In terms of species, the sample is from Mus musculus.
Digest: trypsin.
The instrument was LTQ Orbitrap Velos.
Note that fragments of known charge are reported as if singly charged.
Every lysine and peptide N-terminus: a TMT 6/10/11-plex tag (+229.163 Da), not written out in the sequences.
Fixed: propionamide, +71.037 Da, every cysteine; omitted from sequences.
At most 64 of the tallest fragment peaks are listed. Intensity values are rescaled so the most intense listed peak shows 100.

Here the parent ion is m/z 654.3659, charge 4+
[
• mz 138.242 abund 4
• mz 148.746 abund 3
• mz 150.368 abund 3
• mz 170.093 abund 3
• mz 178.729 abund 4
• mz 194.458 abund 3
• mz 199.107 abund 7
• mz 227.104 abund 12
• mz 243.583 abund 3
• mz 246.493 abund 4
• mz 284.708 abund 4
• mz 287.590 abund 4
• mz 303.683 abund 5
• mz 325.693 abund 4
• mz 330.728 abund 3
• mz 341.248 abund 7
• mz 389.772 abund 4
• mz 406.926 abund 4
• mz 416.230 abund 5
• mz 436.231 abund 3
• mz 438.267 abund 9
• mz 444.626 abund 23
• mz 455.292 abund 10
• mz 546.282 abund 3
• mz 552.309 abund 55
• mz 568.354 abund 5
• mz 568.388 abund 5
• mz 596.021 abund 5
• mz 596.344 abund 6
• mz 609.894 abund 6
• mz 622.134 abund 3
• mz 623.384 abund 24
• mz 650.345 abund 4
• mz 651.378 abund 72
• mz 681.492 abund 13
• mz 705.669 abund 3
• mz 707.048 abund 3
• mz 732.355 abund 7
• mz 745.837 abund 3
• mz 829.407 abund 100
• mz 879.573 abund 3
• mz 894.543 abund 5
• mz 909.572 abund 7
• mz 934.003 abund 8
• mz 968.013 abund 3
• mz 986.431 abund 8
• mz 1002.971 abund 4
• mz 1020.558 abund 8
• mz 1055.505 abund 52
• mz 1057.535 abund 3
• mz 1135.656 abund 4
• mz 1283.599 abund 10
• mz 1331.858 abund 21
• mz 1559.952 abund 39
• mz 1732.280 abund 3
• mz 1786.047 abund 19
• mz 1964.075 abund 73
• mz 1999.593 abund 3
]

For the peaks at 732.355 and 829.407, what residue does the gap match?
A residue mass of 97.053, that of proline (P), matches the observed gap of 97.052.

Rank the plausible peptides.
AHNVPLKLPMPEPGELEER (confidence 0.99)

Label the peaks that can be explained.
199.107 [int(PE-CO)]; 227.104 [int(PE)]; 406.926 [b7^3+]; 438.267 [b2]; 444.626 [b8^3+]; 552.309 [b3]; 596.021 [b12^3+]; 609.894 [b7^2+]; 623.384 [a4]; 651.378 [b4]; 681.492 [int(PLKL)]; 732.355 [y6]; 829.407 [y7]; 1055.505 [y9]; 1283.599 [y11]; 1331.858 [b8]; 1559.952 [b10]; 1786.047 [b12]; 1964.075 [y15]

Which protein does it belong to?
Formin-like protein 2 (Fmnl2, A2APV2), residues 16 to 34.

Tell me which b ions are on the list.
b2, b3, b4, b7, b8, b10 and b12.

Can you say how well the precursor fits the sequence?
Taking 654.3661 as the calculated m/z, the error equals -0.4 ppm.